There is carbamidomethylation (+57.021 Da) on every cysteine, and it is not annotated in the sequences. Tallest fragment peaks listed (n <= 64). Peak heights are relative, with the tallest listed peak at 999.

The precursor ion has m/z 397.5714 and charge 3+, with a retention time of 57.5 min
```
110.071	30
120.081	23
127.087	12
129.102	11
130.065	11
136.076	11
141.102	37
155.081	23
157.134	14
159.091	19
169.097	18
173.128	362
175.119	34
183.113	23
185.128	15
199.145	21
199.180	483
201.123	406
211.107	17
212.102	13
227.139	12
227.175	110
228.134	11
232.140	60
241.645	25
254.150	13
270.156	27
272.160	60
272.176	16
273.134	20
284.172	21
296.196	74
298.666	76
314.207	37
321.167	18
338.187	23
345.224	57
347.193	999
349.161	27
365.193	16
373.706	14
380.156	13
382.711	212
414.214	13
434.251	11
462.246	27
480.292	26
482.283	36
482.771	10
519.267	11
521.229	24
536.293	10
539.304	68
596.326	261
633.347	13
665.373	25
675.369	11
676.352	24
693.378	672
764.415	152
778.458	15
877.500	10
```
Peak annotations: immonium H (110.071); internal PG-CO (127.087); internal AP-CO (141.102); internal PG (155.081); internal LA-CO (157.134); internal AP (169.097); internal LS-CO (173.128); y1 (175.119); internal LS-H2O (183.113); internal LA (185.128); a2 (199.180); internal LS (201.123); internal PGG (212.102); b2 (227.175); y2 (232.140); y4++ (241.645); internal SLA-H2O (254.150); y5++ (270.156); internal SLA (272.160); b3-H2O (296.196); y6++ (298.666); b3 (314.207); y3 (345.224); y7++ (347.193); internal PGGH (349.161); internal GGHL (365.193); y8++ (382.711); internal PGGHL (462.246); b10++ (480.292); y4 (482.283); y10++ (482.771); internal PGGHLG (519.267); y5 (539.304); y6 (596.326); y7-NH3 (676.352); y7 (693.378); y8 (764.415); y9 (877.500)
Best hit: LLSLAPGGHLGR
Assignment confidence: high, 99%
Other contenders: none close
PTMs: none
Theoretical neutral mass: 1189.6931 Da
Mass error: -0.6 ppm
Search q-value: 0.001
Organism: Phaffia rhodozyma
Neutral mass: 1189.692 Da
Stretches of unproven order: none

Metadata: Sample species: Phaffia rhodozyma. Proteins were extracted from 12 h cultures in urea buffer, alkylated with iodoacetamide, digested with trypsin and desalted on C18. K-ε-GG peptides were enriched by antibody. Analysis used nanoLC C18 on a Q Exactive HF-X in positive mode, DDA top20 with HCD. Sample details: strain: CBS 6938; genotype: wild type; material: cells; time: 12 h culture; extract: K-ε-GG ubiquitin remnant peptide enrichment. Digested with trypsin. The spectra come from Q Exactive HF-X, and fragmentation was by HCD.